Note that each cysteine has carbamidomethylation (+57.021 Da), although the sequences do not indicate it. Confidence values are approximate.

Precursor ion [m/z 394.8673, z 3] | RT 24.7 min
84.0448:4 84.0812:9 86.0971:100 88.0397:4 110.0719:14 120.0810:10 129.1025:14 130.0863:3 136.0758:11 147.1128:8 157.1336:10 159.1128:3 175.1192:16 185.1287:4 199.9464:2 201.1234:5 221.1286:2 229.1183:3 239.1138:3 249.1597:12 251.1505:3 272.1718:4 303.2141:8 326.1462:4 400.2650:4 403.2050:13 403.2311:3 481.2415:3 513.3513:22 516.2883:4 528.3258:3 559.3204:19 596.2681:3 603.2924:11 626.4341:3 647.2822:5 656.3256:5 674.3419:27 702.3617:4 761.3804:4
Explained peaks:
- imm(E-H2O), 84.04
- imm(L/I), 86.10
- imm(D), 88.04
- imm(H), 110.07
- int. AI-CO, 157.13
- y1, 175.12
- int. AI, 185.13
- int. ID-CO, 201.12
- int. ID, 229.12
- b2, 239.11
- y3, 403.21
- b4, 481.24
- y4, 516.29
- b5, 596.27
Top hit: HTEIDAINNR
Certainty: 0.99
Competing matches: nothing close
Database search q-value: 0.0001 | Protein match: Putative rhoptry associated membrane antigen (A0A3Q0KHA7) | Location: 508-517 | Species: Schistosoma mansoni | Order taken from the database: H1-T2, E3-I4

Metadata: Sampled organism(s): Schistosoma mansoni. The sample: material: esophageal fragment; time: adult, 45 days after mouse infection. The digest was prepared with trypsin.